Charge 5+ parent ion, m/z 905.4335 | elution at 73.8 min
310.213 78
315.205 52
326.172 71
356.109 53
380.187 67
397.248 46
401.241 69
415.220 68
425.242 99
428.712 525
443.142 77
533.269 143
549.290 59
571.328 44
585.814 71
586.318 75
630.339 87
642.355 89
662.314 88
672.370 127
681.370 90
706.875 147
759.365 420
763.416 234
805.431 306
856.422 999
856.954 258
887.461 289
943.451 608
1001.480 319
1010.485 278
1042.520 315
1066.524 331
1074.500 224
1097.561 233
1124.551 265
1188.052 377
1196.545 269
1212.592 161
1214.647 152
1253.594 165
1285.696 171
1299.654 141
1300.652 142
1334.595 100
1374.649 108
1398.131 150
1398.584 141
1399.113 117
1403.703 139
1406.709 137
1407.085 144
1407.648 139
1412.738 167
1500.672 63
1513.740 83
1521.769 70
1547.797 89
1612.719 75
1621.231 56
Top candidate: QLPVAHRPSVFQSPDDDEEEDYEQWLEIKVSPPEGAETR, 90%
PTMs: none
Elemental formula: C198H296N52O70
Monoisotopic mass: 4522.1201 Da
Error: +2.4 ppm
Cleavages seen: 12 of 38
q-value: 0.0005
Source protein: SURP and G-patch domain-containing protein 1 (Sugp1, Q8CH02)
Position in protein: 147-185
Observed mass: 4522.131 Da
Stretches of unproven order: Q1-E19, E20-D21, Y22-W25, G35-R39
Fragment assignments: 310.213 internal LPV, 315.205 internal KVS, 380.187 y7(2+), 428.712 y8(2+), 443.142 internal PDDD, 533.269 y5, 585.814 y11(2+), 586.318 y11(2+)+i, 642.355 y12(2+), 662.314 y6, 672.370 b12-17(2+), 706.875 y13(2+), 759.365 y7, 763.416 y14(2+), 856.422 y8, 943.451 y9, 1001.480 b18-17(2+), 1042.520 y10, 1066.524 y18(2+), 1074.500 b19(2+), 1196.545 b21(2+), 1398.131 b24-17(2+), 1412.738 y13

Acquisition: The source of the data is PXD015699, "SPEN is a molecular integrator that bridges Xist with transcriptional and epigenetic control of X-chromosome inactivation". Species: Mus musculus. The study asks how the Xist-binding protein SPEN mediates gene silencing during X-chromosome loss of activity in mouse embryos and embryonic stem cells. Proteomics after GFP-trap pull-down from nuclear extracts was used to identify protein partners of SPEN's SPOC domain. The sample: material: nuclear extract; extract: GFP-trap immunoprecipitate. The peptides result from digestion with trypsin. Spectra from Q Exactive HF-X, fragmentation method HCD.